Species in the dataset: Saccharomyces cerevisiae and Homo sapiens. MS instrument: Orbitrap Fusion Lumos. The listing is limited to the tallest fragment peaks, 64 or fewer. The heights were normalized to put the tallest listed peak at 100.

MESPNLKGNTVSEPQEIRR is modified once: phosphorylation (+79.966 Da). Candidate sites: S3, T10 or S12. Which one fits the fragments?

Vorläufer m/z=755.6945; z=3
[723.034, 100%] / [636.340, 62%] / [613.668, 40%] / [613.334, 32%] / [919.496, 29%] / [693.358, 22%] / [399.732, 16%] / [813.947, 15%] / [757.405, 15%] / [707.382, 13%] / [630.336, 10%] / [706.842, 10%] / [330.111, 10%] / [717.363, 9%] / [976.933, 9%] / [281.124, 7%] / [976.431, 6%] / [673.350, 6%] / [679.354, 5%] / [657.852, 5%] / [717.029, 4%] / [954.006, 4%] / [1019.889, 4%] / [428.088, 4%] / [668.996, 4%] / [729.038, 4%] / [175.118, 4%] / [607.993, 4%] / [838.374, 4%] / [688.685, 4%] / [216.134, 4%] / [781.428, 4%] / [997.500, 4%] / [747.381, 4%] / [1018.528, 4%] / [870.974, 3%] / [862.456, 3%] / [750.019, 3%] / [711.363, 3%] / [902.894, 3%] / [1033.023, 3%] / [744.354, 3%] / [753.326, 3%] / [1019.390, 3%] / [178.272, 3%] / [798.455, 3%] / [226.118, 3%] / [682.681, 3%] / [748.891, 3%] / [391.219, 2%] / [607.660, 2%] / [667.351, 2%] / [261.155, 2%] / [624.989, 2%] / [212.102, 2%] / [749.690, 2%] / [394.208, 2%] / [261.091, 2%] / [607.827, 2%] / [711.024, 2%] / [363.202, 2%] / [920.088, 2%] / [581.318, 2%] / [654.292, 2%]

S3, not T10, is consistent with y12^2+ at 693.358, y14^2+ at 813.947 and y16^2+ at 919.496. Ion(s) y12^2+ at 693.358, y14^2+ at 813.947 and y16^2+ at 919.496: match for S3, no match for S12. Site = S3; peptide = MES[+79.9663]PNLKGNTVSEPQEIRR.

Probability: 99%
What each peak is: y1 175.118, internal PN 212.102, internal PQ 226.118, b2 261.091, b3-98 330.111, y6-17^2+ 391.219, y6^2+ 399.732, b3 428.088, y10^2+ 607.827, y16^3+ 613.334, y16^3+ M+1 613.668, b6-98 654.292, y17^3+ 668.996, y12^2+ 693.358, prec-98^3+ 723.034, y13-17^2+ 748.891, prec-18^3+ 749.690, prec-17^3+ 750.019, y13^2+ 757.405, y6-17 781.428, y6 798.455, y14^2+ 813.947, y15-17^2+ 862.456, y15^2+ 870.974, y16^2+ 919.496, y17-98^2+ 954.006, y8-17 997.500, y18-98^2+ 1018.528